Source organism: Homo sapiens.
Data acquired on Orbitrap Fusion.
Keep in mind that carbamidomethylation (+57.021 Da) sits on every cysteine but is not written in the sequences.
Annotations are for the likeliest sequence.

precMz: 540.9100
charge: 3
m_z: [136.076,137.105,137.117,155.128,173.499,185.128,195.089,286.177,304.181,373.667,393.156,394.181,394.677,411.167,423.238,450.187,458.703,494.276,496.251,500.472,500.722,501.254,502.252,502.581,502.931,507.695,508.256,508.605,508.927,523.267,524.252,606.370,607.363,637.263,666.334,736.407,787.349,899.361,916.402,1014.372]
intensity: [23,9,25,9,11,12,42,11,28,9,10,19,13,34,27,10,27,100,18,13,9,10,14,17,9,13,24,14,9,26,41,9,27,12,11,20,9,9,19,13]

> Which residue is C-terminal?
R, arginine.

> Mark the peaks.
185.128	y1 +R[Label:13C(6)15N(4)]
286.177	y2 +T
423.238	y3 +H
494.276	y4 +A
607.363	y5 +I
736.407	y6 +E
304.181	b2 +R[Label:13C(6)15N(4)]H
1014.372	b8
507.695	b8++
501.254	b4-H3PO4
787.349	b7-H3PO4
394.181	b7-H3PO4++
916.402	b8-H3PO4
458.703	b8-H3PO4++
508.256	precursor-H3PO4+++
394.677	b7-H3PO4++ M+1

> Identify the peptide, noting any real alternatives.
R[Label:13C(6)15N(4)]HQS[Phospho]DGNEIAHTR[Label:13C(6)15N(4)] 99%

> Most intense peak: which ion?
The peak at m/z 494.276 is y4: the last 4 residues (AHTR), charge 1+.

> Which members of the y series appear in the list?
y1, y2, y3, y4, y5 and y6.

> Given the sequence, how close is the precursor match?
Theoretical m/z 540.9096; mass error +0.8 ppm.